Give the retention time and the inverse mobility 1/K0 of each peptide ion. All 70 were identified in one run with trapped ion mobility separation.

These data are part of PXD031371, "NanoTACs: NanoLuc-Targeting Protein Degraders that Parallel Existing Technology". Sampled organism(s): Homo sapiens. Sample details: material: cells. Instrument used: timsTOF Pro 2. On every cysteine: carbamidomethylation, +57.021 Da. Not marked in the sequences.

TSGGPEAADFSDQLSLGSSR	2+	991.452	78.4	1.121
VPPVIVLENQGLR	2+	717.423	84.0	1.002
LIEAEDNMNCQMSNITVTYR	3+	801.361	85.0	0.957
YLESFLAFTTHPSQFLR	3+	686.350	103.5	0.930
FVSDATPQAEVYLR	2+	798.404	74.4	1.019
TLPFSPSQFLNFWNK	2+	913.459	112.6	1.095
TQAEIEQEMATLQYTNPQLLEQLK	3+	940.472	104.6	1.058
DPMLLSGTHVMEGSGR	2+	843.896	69.0	1.083
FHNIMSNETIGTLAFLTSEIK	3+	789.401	107.9	1.013
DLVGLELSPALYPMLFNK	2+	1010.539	113.9	1.179
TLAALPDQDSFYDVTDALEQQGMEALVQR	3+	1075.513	114.0	1.067
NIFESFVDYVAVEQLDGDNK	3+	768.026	113.0	0.968
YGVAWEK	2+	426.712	48.9	0.757
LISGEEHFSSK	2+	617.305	38.9	0.923
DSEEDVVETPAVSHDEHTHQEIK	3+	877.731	48.3	0.960
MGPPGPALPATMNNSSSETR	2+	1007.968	66.8	1.122
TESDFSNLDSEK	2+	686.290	49.9	0.945
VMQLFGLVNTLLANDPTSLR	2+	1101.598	116.3	1.286
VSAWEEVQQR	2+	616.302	54.6	0.898
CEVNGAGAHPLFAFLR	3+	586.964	88.4	0.828
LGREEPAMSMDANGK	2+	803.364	43.7	1.019
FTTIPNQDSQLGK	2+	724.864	56.6	0.968
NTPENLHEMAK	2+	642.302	35.0	0.923
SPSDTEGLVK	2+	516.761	39.5	0.819
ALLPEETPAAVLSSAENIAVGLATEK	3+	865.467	117.1	1.053
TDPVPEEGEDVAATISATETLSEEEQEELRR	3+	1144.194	102.2	1.084
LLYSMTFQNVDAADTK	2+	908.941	87.5	1.110
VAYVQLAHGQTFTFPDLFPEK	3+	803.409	103.2	1.022
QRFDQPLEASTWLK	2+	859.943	82.6	1.076
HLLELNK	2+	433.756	40.0	0.786
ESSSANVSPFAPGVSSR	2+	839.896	59.2	1.013
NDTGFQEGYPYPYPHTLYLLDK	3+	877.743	96.2	0.963
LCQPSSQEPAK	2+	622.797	33.4	0.938
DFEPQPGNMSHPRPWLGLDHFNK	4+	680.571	82.6	0.877
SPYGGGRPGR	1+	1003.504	11.5	1.382
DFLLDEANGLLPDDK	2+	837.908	102.7	1.063
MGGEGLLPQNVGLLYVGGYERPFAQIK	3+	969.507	105.3	1.147
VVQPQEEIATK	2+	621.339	44.5	0.911
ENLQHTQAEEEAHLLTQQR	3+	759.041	57.5	0.965
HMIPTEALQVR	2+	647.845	59.1	0.953
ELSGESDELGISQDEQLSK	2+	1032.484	72.1	1.140
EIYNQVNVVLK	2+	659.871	73.5	0.957
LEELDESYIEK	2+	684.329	67.3	0.979
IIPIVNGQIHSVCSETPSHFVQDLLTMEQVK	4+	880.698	107.8	1.065
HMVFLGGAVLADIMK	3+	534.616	103.8	0.860
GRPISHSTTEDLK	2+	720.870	12.7	0.962
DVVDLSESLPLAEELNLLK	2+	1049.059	115.1	1.208
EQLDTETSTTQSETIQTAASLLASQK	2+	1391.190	95.3	1.357
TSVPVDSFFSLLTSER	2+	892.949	110.2	1.085
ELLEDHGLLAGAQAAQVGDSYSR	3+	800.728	83.6	0.941
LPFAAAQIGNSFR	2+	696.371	86.8	0.972
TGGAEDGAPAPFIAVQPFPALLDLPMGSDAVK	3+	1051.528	115.6	1.079
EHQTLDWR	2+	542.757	40.9	0.841
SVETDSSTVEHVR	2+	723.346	38.5	0.990
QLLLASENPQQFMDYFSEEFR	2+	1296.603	114.2	1.316
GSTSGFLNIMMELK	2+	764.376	105.6	1.023
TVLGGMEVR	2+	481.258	34.8	0.824
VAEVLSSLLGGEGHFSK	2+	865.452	90.2	1.139
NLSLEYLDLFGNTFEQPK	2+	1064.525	110.4	1.210
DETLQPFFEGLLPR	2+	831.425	110.4	1.024
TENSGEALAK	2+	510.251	12.7	0.808
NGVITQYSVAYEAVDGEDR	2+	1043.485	84.7	1.146
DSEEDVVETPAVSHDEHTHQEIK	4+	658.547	48.4	0.886
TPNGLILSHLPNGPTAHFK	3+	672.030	76.3	0.878
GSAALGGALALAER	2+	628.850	75.4	1.002
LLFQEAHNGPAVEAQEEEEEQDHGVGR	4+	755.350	68.3	0.953
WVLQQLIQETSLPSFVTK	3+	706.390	113.1	0.932
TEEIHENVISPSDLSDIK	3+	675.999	77.7	0.885
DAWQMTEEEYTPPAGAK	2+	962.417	79.1	1.106
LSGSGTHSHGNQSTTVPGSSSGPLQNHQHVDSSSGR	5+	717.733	37.7	0.941